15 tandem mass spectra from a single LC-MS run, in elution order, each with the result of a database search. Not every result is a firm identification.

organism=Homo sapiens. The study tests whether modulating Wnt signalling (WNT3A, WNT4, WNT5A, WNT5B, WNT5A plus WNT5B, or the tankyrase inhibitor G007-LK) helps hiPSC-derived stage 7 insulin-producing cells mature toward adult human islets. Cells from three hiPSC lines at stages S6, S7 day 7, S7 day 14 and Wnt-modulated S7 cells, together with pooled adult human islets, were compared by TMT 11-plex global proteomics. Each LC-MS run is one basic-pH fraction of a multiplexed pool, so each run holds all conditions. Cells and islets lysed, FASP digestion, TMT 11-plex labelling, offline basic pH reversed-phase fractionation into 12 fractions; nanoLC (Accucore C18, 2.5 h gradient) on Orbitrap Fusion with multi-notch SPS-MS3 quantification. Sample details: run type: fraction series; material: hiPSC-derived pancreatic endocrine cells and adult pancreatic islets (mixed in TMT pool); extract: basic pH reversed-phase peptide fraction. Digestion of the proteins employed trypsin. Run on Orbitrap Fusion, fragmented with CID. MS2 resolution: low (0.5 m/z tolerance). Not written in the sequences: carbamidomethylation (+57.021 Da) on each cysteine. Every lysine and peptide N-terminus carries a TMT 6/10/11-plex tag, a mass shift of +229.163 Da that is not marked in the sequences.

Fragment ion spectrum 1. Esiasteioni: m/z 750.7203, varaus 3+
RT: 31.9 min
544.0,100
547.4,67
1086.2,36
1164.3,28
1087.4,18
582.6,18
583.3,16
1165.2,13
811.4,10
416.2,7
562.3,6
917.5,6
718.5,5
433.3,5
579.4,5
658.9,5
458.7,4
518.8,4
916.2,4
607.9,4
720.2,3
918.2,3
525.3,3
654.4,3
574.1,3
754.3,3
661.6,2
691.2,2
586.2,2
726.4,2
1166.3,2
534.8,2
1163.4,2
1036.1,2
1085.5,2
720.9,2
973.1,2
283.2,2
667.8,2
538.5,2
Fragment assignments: 433.3 y2, 458.7 y7^2+, 544.0 y9^2+, 547.4 b10^2+, 562.3 y3, 579.4 y10^2+, 582.6 b11^2+, 586.2 b4, 607.9 y11^2+, 658.9 b13-18^2+, 691.2 y4, 720.2 y13^2+, 726.4 a6, 754.3 b6, 811.4 b7, 1086.2 y9, 1087.4 y9 iso1, 1164.3 b11, 1165.2 b11 iso1
Proposed peptides: {"GEP[+15.9949]GPAGPQGAP[+15.9949]GPAGEEGK": "moderate"}
Precursor neutral mass: 2249.139 Da

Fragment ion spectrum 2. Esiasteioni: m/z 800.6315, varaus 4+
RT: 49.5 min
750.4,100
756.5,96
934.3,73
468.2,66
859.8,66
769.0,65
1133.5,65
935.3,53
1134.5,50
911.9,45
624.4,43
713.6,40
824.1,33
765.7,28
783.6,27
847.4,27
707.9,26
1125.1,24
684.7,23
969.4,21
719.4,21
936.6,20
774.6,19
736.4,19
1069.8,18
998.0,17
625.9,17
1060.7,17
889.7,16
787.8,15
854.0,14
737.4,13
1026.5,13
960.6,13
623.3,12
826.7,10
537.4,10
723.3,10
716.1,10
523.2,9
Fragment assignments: 468.2 a2, 537.4 y4, 624.4 y5, 713.6 b17^3+, 723.3 y6, 756.5 b18^3+, 847.4 b12^2+, 859.8 b21^3+, 911.9 b13^2+, 934.3 y8, 935.3 y8 iso1, 969.4 b14^2+, 1060.7 b17-18^2+, 1069.8 b17^2+, 1133.5 b18^2+
Proposed peptides: {"EHAN[+0.9840]DQQHIQVYENGGSQPNVSSQFR": "weak", "EHANDQQHIQ[+0.9840]VYENGGSQPNVSSQFR": "very weak", "EHANDQ[+0.9840]QHIQVYENGGSQPNVSSQFR": "very weak", "EHANDQQ[+0.9840]HIQVYENGGSQPNVSSQFR": "very weak"}
Localization is not certain.
Precursor neutral mass: 3198.497 Da

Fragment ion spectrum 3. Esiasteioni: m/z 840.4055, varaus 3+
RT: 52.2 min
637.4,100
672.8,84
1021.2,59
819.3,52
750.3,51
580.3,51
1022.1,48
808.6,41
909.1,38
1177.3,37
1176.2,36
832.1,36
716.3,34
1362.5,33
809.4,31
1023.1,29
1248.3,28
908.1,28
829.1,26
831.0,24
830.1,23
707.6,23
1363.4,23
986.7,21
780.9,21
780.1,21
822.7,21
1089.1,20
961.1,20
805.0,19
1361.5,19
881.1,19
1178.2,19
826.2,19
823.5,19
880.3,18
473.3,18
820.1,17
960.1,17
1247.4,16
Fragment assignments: 716.3 b12^2+, 750.3 y13^2+, 780.1 b5 or b13^2+, 831.0 y7, 880.3 b15^2+, 908.1 b7, 960.1 y8, 986.7 b17-17^2+ or b17-18^2+, 1021.2 b8, 1022.1 b8 iso1, 1089.1 y9, 1176.2 y10, 1247.4 y11, 1361.5 y12
Proposed peptides: {"N[+0.9840]GSYQGALHNASEEATEQNIR": "moderate", "NGSYQ[+0.9840]GALHNASEEATEQNIR": "very weak"}
Localization is not certain.
Protein match: Ral GTPase-activating protein subunit alpha-1 (RALGAPA1, Q6GYQ0)
Precursor neutral mass: 2518.195 Da

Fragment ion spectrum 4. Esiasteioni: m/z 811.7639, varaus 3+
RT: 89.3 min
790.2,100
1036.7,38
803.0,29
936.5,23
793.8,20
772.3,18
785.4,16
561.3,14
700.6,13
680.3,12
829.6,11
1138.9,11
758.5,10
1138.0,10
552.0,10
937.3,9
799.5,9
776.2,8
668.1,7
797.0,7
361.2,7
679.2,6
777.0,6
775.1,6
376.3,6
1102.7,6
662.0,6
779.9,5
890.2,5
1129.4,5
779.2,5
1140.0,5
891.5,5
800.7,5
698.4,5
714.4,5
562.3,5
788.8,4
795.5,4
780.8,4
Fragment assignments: 361.2 b1, 552.0 b6^2+, 561.3 y5, 562.3 y5 iso1, 714.4 b9^2+, 758.5 y7-17, 772.3 b10^2+, 829.6 b11^2+, 890.2 y8, 936.5 b13^2+, 1036.7 y17^2+, 1102.7 b6, 1129.4 b17^2+
Proposed peptides: {"MPVSTKPVEDDVDVASER with an M+1 precursor": "strong"}
Protein match: ATP-binding cassette sub-family A member 2 (ABCA2, Q9BZC7)
Precursor neutral mass: 2432.270 Da (M+1 peak)
Order not fixed by the main ion series: P2-K6, P7-E9, V12-D13, V14-E17

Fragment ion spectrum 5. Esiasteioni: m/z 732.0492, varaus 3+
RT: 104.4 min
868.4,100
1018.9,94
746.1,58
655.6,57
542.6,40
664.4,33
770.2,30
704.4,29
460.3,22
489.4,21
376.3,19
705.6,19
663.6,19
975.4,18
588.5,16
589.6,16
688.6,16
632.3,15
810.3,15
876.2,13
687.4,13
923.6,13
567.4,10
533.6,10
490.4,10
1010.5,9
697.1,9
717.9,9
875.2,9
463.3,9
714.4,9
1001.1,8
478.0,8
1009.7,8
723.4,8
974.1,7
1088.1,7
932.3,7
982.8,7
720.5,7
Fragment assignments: 376.3 y1, 460.3 b2, 463.3 y2, 567.4 b8^2+, 632.3 b9^2+, 687.4 y4-17, 688.6 b10^2+, 704.4 y4, 746.1 b11^2+, 770.2 y11^2+, 810.3 b12^2+ or y12-18^2+, 868.4 y13^2+, 923.6 y14-18^2+
Proposed peptides: {"TEPVPDQDELDQLSK and a sodium ion in place of a proton (+21.982 Da), position not fixed by the fragments": "strong"}
Protein match: Carboxypeptidase A1 (CPA1, P15085)
Precursor neutral mass: 2193.126 Da

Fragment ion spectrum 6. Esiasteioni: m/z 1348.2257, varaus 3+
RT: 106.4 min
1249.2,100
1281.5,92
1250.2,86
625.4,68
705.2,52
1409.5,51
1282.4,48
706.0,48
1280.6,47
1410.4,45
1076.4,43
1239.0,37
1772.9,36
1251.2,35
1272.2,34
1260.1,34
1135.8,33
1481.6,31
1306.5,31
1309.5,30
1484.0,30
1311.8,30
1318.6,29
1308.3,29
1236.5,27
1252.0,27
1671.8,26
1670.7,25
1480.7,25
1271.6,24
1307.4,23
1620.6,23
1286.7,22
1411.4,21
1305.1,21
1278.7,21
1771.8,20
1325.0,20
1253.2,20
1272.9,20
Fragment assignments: 625.4 y9^2+, 705.2 y10^2+, 1076.4 b7, 1135.8 y18^2+, 1236.5 b8, 1249.2 y9, 1250.2 y9 iso1, 1272.2 b20-18^2+, 1409.5 y10, 1410.4 y10 iso1, 1480.7 y11, 1670.7 b12, 1671.8 b12 iso1, 1771.8 b13
Proposed peptides: {"CIDGQCICDDGFTGEDCSQLACPSDCNDQGK with an M+2 precursor": "weak"}
Precursor neutral mass: 4041.655 Da (M+2 peak)

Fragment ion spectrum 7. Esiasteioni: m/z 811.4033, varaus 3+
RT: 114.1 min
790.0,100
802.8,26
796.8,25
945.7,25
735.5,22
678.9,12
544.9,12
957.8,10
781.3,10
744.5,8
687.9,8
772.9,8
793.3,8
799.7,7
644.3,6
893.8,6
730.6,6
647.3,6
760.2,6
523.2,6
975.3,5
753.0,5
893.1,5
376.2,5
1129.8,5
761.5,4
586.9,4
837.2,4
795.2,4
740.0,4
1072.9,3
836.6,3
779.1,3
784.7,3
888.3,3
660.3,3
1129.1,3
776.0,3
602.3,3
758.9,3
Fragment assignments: 586.9 b9^2+, 644.3 b10^2+, 647.3 y5, 678.9 b11-18^2+, 687.9 b11^2+, 735.5 b12-18^2+ or b5-18, 744.5 b12^2+, 760.2 y6, 772.9 b13^2+, 888.3 y7, 945.7 y17-18^2+ or y8, 957.8 b16^2+, 1072.9 b18^2+
Proposed peptides: {"HSAEVAGYQDSIGQLEN[+0.9840]DLR": "strong"}
Protein match: Alpha-internexin (INA, Q16352)
Precursor neutral mass: 2431.188 Da
Order not fixed by the main ion series: H1-Q9, N17-D18, L19-R20

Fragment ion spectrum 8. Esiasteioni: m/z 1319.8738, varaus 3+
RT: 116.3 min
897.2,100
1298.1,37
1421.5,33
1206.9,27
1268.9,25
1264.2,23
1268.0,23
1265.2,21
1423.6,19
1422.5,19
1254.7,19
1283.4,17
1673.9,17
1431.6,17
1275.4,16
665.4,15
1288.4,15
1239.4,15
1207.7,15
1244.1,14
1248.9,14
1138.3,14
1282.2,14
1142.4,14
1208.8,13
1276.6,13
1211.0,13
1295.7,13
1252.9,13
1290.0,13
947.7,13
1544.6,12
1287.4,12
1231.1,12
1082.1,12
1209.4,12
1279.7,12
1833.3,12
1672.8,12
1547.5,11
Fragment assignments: 665.4 y3, 897.2 y14^2+, 947.7 y15^2+, 1138.3 y8, 1142.4 y18^2+, 1206.9 y19^2+, 1209.4 y9, 1268.0 b19^2+, 1283.4 b9, 1421.5 y11, 1422.5 y11 iso1
Proposed peptides: {"CSNGCCIDSFLECDDTPNCPDASDEAACEK with an M+2 precursor": "strong"}
Protein match: Kunitz-type protease inhibitor 1 (SPINT1, O43278)
Precursor neutral mass: 3956.600 Da (M+2 peak)
Order not fixed by the main ion series: C1-S9, F10-L11, C13-D15, P17-C19, P20-D21, S23-A27, C28-K30

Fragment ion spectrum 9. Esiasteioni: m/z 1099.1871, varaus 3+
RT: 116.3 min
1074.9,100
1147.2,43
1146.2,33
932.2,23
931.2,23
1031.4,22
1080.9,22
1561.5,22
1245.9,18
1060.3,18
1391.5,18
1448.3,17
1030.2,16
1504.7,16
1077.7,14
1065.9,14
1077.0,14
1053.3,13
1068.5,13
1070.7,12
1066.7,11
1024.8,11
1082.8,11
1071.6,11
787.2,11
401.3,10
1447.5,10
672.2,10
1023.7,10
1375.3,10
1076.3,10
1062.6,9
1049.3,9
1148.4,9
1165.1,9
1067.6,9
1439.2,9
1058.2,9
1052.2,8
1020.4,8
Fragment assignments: 672.2 b4, 787.2 y7, 931.2 y9, 1023.7 y19^2+, 1024.8 b16^2+, 1030.2 b7, 1074.9 b17^2+, 1146.2 y11, 1375.3 b10, 1447.5 b25^2+
Proposed peptides: {"QNSLNDEGCQSDLEDNVSQGSSDALLLR with an M+2 precursor": "moderate"}
Precursor neutral mass: 3294.539 Da (M+2 peak)

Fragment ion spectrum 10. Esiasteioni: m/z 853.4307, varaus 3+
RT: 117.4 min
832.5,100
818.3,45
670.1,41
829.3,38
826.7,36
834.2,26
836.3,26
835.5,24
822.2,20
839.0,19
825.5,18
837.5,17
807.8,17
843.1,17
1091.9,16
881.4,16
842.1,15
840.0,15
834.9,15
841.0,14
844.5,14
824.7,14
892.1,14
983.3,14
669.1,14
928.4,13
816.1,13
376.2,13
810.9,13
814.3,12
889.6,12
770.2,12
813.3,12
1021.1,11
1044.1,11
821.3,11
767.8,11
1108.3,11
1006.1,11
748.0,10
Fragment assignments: 822.2 y15^2+, 834.2 b13^2+, 1091.9 b18^2+, 1108.3 y20^2+
Proposed peptides: {"LRDFPGSGYDLTDTTQADLSR with an M+1 precursor": "weak"}
Precursor neutral mass: 2557.270 Da (M+1 peak)

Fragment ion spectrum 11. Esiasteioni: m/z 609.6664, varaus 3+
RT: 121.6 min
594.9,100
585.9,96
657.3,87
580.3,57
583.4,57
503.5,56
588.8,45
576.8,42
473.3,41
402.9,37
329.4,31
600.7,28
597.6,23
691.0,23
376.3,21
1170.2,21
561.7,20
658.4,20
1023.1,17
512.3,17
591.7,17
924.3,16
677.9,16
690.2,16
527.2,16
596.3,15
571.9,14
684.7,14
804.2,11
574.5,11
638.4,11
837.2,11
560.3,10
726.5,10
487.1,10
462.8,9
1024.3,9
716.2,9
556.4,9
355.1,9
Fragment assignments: 329.4 y4^2+, 376.3 y1, 402.9 y5^2+, 462.8 b6^2+, 473.3 y2, 512.3 b7^2+, 560.3 y3 or y8-18^2+, 576.8 b8-18^2+, 585.9 b8^2+, 657.3 y4, 658.4 y4 iso1, 677.9 b10^2+, 690.2 b4, 726.5 b11^2+, 804.2 y5, 837.2 b5, 924.3 b6, 1170.2 b8
Proposed peptides: {"IMN[+0.9840]TFSVM[+15.9949]PSPK": "strong"}
Precursor neutral mass: 1825.977 Da
Order not fixed by the main ion series: I1-T4, P9-S10

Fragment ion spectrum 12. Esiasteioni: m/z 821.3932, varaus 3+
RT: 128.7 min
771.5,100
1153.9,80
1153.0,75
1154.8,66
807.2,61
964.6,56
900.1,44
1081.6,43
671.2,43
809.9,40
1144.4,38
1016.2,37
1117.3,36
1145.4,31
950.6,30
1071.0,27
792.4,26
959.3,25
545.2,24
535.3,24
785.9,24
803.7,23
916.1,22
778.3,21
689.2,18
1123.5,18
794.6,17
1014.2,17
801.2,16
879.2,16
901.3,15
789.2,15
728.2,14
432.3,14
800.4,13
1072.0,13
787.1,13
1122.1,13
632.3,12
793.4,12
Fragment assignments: 432.3 b2, 535.3 y4, 545.2 b3, 632.3 b4, 671.2 b11^2+, 689.2 b5, 728.2 b12^2+, 778.3 y6, 792.4 b13^2+, 879.2 y7, 900.1 b15^2+, 916.1 y16^2+, 959.3 y17^2+, 964.6 b16^2+, 1014.2 b17^2+, 1016.2 y18^2+, 1071.0 b18^2+, 1081.6 y19^2+, 1144.4 b19^2+
Proposed peptides: {"AMLSGPGQFAENETNEVNFR with a sodium ion in place of a proton (+21.982 Da); the site is not settled": "strong"}
Protein match: Elongin-C (ELOC, Q15369)
Precursor neutral mass: 2461.158 Da

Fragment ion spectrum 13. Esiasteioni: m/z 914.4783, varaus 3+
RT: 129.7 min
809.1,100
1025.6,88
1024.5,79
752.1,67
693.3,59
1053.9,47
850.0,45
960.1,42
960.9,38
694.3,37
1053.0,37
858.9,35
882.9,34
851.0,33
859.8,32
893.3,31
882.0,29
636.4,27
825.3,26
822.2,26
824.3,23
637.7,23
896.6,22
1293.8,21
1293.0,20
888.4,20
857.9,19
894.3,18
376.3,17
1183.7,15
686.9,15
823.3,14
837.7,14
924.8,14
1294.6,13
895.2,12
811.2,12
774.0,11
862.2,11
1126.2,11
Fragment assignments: 376.3 y1, 636.4 y3, 637.7 b10^2+, 693.3 y4, 752.1 b12^2+, 822.2 y5, 823.3 y5 iso1, 850.0 b14-18^2+, 858.9 b14^2+, 893.3 y6, 894.3 y6 iso1, 924.8 b15^2+, 960.1 b16^2+, 1024.5 y7 or b17^2+, 1053.0 b18^2+
Proposed peptides: {"LSVSGRDENSVELTMAEGPYK with an M+1 precursor": "moderate"}
Precursor neutral mass: 2740.413 Da (M+1 peak)

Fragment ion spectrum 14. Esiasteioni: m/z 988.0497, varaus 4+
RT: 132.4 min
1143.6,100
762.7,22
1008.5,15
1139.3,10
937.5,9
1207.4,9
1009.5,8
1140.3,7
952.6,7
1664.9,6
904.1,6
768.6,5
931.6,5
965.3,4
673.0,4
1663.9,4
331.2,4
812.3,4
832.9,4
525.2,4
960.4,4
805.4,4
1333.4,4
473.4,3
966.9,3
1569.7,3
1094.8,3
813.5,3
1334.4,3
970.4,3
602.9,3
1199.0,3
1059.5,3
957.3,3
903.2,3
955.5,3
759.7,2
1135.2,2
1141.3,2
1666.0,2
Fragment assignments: 331.2 b1, 473.4 y2, 762.7 y17^3+, 812.3 y5, 937.5 y22^3+ or a8, 965.3 b8, 966.9 b18^2+, 1008.5 y14^2+, 1094.8 y16^2+, 1139.3 b10, 1140.3 b10 iso1, 1143.6 y17^2+, 1207.4 y18^2+, 1663.9 b15, 1664.9 b29-18^2+
Proposed peptides: {"TPGPPSAQSSPIDAQPATPLPQKDPAQPLEPK with an M+1 precursor": "strong"}
Protein match: Synaptojanin-1 (SYNJ1, O43426)
Precursor neutral mass: 3948.170 Da (M+1 peak)
Order not fixed by the main ion series: P2-Q8, P11-A14, A17-T18, P19-Q27, P28-E30, P31-K32

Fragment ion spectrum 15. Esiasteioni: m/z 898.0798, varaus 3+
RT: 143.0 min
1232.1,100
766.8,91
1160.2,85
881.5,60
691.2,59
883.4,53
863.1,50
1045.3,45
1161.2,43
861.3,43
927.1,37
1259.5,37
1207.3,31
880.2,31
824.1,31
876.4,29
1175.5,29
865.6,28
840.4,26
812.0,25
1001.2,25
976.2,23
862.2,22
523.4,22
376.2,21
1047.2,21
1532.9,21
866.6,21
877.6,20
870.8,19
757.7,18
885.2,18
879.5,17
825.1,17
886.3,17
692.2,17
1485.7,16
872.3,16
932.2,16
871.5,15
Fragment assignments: 691.2 y5, 692.2 y5 iso1, 757.7 y13-18^2+, 766.8 y13^2+, 824.1 y14^2+, 861.3 y7, 862.2 y7 iso1, 872.3 y15-17^2+ or y15-18^2+, 932.2 b6, 976.2 y8, 1001.2 b16^2+, 1045.3 b7, 1047.2 y9, 1160.2 b8, 1161.2 b8 iso1, 1207.3 y10, 1259.5 b20^2+, 1485.7 b11
Proposed peptides: {"DINECALDPDICAN[+0.9840]GICENLR": "moderate"}
Precursor neutral mass: 2691.218 Da